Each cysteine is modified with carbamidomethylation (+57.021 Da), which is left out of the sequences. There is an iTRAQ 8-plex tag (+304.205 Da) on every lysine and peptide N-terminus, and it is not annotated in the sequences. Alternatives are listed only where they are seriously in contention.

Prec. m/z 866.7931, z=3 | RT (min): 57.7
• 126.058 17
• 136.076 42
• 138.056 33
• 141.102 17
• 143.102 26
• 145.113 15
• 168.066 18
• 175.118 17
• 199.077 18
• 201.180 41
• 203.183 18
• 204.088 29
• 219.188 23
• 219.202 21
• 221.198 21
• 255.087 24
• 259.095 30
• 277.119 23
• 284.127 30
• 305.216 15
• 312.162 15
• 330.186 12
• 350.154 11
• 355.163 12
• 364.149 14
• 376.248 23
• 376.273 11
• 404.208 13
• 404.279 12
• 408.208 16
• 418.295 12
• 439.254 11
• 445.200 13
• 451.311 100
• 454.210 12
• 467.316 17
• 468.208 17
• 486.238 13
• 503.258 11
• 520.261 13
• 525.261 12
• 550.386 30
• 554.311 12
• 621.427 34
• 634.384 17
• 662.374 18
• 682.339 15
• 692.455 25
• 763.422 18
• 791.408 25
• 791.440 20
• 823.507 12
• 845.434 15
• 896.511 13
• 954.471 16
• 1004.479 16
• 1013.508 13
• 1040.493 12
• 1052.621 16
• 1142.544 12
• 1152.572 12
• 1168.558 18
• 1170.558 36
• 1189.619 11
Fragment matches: y1 +K 451.31 | y2 +V 550.39 | y3 +A 621.43 | y4 +A 692.46 | b1 +A 376.25 | b4 +TGQ 662.37 | b5 +E 791.41 | b6 +Y 954.47 | b8 +SE 1170.56 | a4 634.38 | a5 763.42 | internal SEF 364.15 | Y immonium 136.08
Candidates:
1. ATGQEYSELLSEFM(+15.99)AAVK: confident, 99%
Modifications: oxidation on M14
Formula: C101[13C]14H184N26[15N]2O37S
Explained intensity: 32%
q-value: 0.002
Organism: Arachis hypogaea
Order not shown by the fragments: T2-Q4, S7-E8, L9-M14

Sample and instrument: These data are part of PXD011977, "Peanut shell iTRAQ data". This sample is of Arachis hypogaea origin. Sample details: run type: fraction series; material: shell; extract: high-pH reversed-phase peptide fraction; itraq channels: mixed treatment conditions. Digestion enzyme: trypsin. Spectrometer: TripleTOF 5600.